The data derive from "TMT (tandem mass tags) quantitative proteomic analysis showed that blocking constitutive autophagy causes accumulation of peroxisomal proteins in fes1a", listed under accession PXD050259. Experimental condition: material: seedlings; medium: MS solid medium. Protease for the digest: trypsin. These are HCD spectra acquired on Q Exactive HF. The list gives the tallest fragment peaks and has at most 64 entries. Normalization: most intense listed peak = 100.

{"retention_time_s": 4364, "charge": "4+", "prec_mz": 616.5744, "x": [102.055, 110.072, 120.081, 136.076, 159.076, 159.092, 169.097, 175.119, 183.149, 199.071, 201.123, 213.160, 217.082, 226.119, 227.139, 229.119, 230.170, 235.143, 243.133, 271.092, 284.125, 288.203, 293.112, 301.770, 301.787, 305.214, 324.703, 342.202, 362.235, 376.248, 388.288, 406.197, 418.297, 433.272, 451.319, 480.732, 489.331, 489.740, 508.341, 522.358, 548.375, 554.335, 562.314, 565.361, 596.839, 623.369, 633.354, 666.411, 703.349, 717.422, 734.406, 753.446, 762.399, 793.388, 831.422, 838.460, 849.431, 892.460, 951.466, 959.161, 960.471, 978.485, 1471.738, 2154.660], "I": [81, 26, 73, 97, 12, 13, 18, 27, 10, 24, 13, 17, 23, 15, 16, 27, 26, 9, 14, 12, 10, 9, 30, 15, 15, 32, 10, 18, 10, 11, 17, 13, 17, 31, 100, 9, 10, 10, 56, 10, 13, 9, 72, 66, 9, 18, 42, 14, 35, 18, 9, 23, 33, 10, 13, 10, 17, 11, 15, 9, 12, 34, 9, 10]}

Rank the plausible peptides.
[TMTpro]-QEAESEYELVEVSTGGK[TMTpro] (prob. 99%)

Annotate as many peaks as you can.
102.06 imm(E) | 136.08 imm(Y) | 159.08 internal-TG | 199.07 internal-ES-18 | 201.12 internal-VE-28 | 213.16 internal-LV | 217.08 internal-ES | 229.12 internal-VE | 243.13 internal-EL | 293.11 internal-EY | 305.21 cleaved tag | 324.70 y(4)-18^2 | 342.20 internal-ELV | 406.20 internal-YEL | 433.27 b(1) | 451.32 y(1) | 508.34 y(2) | 562.31 b(2) | 565.36 y(3) | 633.35 b(3) | 666.41 y(4) | 734.41 y(11)-18^2 | 753.45 y(5) | 762.40 b(4) | 831.42 b(5)-18 | 849.43 b(5) | 960.47 b(6)-18 | 978.49 b(6)

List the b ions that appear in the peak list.
b1, b2, b3, b4, b5 and b6.